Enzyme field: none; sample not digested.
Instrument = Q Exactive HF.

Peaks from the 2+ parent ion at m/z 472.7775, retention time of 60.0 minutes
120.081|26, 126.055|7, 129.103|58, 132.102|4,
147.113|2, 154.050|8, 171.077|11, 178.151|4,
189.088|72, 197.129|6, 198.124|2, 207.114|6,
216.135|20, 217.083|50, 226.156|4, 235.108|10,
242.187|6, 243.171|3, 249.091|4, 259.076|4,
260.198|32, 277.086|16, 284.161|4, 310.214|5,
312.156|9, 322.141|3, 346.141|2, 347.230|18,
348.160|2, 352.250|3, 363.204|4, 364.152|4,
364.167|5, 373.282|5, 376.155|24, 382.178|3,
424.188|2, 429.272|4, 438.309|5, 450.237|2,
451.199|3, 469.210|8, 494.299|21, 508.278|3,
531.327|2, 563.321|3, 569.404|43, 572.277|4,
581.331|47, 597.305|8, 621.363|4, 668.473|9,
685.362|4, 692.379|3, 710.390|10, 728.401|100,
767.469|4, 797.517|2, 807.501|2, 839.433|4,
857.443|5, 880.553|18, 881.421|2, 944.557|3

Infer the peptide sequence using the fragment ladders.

The precursor at m/z 472.7775 with charge 2+ has a neutral mass of 943.540 Da.

y ladder, read from the C-terminal end, beginning with water plus a proton (19.018):
y1 132.102: +113.084 = L/I
y2 260.198: +128.096 = K
y3 373.282: +113.084 = L/I
y5 569.404: +196.122 = a mass that would fit P + V
y6 668.473: +99.069 = V
y7 797.517: +129.044 = E
From: last y ion; to: whole peptide (MH+); difference: 147.03 = M(+15.99)

b ladder, starting at 1.007 for a proton, read from the N-terminus:
b2 277.086: +276.079 = a mass that would fit E + M(+15.99)
b3 376.155: +99.069 = V
b5 572.277: +196.122 = a mass that would fit P + V
b6 685.362: +113.085 = L/I
Step from the final b ion to the whole peptide (MH+ - H2O): 241.18 = a mass that would fit K + L/I

From these steps alone: M[Oxidation]EV<gap 196.122>LKL. Read L as L or I.

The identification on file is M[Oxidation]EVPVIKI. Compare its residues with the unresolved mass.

Gap 196.122 -> PV (196.121)
The peptide's calculated mass is 943.541 Da.

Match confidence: 0.99
Fragment matches:
- y1, 132.102
- y2-H2O, 242.187
- y2-NH3, 243.171
- a2, 249.091
- b2-H2O, 259.076
- y2, 260.198
- b2, 277.086
- internal PVI, 310.214
- b3-CH4SO, 312.156
- a3, 348.160
- y3, 373.282
- b3, 376.155
- internal PVIK, 438.309
- b5-CH4SO, 508.278
- y5, 569.404
- b5, 572.277
- b6-CH4SO, 621.363
- y6, 668.473
- b6, 685.362
- y7, 797.517
- p, 944.557